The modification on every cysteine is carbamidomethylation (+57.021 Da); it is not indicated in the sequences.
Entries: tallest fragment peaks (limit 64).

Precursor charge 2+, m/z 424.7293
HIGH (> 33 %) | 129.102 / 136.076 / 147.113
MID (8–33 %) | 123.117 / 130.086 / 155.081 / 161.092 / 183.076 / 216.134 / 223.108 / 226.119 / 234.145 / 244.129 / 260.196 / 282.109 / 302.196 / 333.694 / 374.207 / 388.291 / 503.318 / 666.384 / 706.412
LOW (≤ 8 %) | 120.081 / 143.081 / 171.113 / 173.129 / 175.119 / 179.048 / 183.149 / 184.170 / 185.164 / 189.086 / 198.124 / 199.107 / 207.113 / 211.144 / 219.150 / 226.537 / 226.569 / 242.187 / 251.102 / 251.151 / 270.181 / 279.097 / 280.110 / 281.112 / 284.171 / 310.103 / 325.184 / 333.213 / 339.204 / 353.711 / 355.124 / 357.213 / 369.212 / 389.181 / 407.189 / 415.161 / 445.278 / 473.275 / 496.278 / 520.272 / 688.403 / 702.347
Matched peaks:
- 129.10: y1-18
- 130.09: y1-17
- 136.08: Y immonium
- 147.11: y1
- 155.08: a2
- 183.08: b2
- 242.19: y2-18
- 260.20: y2
- 325.18: y5-17^2
- 333.69: y5^2
- 357.21: int DKI
- 369.21: y6^2
- 388.29: y3
- 407.19: int YDK
- 503.32: y4
- 520.27: int YDKI
- 666.38: y5
- 702.35: b6
Suggested sequence: [-17.0265]-QAYDKIK
Confidence: confident
Alternative assignments: none
PTMs: cyclisation to pyroglutamate on the N-terminus
Chemical formula: C39H61N9O12
Mass error: +0.1 ppm
Matched intensity: 57%
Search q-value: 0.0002
Order not shown by the fragments: none

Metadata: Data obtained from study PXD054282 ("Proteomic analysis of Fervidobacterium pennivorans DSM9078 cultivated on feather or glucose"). The sample originates from Fervidobacterium pennivorans DSM 9078. Conditions of this sample: strain: DSM 9078; genome: CP003260. enzyme=trypsin. Measured on Orbitrap Exploris 480.